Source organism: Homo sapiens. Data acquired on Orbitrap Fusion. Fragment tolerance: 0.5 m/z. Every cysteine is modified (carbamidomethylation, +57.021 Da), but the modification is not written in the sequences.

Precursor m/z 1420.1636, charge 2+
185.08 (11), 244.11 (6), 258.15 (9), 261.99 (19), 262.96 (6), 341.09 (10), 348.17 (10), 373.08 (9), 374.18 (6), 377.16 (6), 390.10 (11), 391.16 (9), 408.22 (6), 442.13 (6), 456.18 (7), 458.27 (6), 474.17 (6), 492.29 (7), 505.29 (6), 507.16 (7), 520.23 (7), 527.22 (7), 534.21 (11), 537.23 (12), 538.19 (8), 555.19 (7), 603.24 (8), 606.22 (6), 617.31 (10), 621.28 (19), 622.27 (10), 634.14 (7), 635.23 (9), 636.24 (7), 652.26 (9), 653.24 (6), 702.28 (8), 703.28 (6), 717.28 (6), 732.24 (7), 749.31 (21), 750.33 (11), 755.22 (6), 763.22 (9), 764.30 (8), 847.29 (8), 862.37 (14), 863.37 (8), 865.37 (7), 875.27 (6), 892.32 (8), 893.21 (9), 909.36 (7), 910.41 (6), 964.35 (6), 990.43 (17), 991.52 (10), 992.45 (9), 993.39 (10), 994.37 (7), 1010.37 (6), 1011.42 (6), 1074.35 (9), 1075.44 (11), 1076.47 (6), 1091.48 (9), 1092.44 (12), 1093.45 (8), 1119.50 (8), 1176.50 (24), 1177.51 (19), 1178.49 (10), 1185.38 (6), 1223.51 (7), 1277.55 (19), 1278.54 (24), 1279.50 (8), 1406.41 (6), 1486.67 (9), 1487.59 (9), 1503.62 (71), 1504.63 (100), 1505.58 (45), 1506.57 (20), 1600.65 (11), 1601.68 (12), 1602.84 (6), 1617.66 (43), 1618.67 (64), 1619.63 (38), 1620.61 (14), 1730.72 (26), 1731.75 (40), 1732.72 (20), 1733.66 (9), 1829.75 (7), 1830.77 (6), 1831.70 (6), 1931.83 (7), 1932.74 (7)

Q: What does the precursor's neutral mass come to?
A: Taking the proton mass 1.00728 off the m/z and then multiplying by 2 gives 2838.313 Da.

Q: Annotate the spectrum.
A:
185.08	y1
258.15	b3-H2O
348.17	y2
373.08	b4-NH3
390.10	b4
520.23	b5-NH3
534.21	y3
537.23	b5
603.24	y4-H2O
621.28	y4
634.14	b6-H2O
635.23	b6-NH3
652.26	b6
732.24	y5-NH3
749.31	y5
750.33	y5 iso1
763.22	b7-NH3
862.37	y6
863.37	y6 iso1
892.32	b8-NH3
909.36	b8
990.43	y7
991.52	y7 iso1
993.39	b9-NH3
994.37	b9-NH3 iso1
1010.37	b9
1091.48	b10-H2O
1092.44	b10-NH3
1093.45	b10-NH3 iso1
1119.50	y8
1176.50	y9
1177.51	y9 iso1
1277.55	y10
1486.67	y12-NH3
1487.59	y12-NH3 iso1
1503.62	y12
1600.65	y13-NH3
1601.68	y13-NH3 iso1
1617.66	y13
1730.72	y14
1829.75	y15
1830.77	y15 iso1

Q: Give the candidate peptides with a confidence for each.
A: GAFNFDQETVINPETGEQIQSWYR(+10) (confidence 99%)

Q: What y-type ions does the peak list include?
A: y1, y2, y3, y4, y5, y6, y7, y8, y9, y10, y12, y13, y14 and y15.

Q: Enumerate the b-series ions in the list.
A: b4, b5, b6, b8 and b9.

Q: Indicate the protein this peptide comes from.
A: Dipeptidyl peptidase 3 (DPP3, Q9NY33), residues 467 to 490.

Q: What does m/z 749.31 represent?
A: The signal at m/z 749.31 is annotated y5: the last 5 residues (QSWYR), charge 1+.